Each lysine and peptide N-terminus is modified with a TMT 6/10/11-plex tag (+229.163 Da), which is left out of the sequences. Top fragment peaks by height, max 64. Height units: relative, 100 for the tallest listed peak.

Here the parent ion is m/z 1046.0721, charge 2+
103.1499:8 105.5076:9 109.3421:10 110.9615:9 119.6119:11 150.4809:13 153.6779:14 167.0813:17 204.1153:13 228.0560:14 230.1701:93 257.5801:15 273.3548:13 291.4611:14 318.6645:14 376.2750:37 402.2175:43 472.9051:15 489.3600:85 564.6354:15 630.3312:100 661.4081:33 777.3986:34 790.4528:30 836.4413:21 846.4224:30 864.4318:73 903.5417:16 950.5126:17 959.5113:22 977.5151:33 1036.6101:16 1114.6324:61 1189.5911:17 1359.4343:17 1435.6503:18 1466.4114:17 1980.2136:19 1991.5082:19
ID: GDLDFSIPNLEGDLK (firm)
Calculated mass: 2090.1301 Da
Precursor error: -0.2 ppm
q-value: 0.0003
From protein: AHNAK nucleoprotein (AHNAK, A0A8C0MJ24)
Species: Canis lupus
Assignments: 376.28 y1; 489.36 y2; 661.41 y4; 790.45 y5; 903.54 y6; 1114.63 y8; 402.22 b2; 630.33 b4; 777.40 b5; 864.43 b6; 977.52 b7; 846.42 b6-H2O; 959.51 b7-H2O; 836.44 a6; 230.17 whole tag

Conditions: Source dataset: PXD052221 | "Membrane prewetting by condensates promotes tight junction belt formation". Species sampled: Canis lupus familiaris. Recorded for this sample: strain: MDCK-II. Proteolytic enzyme: trypsin. Measured on Orbitrap Fusion Lumos.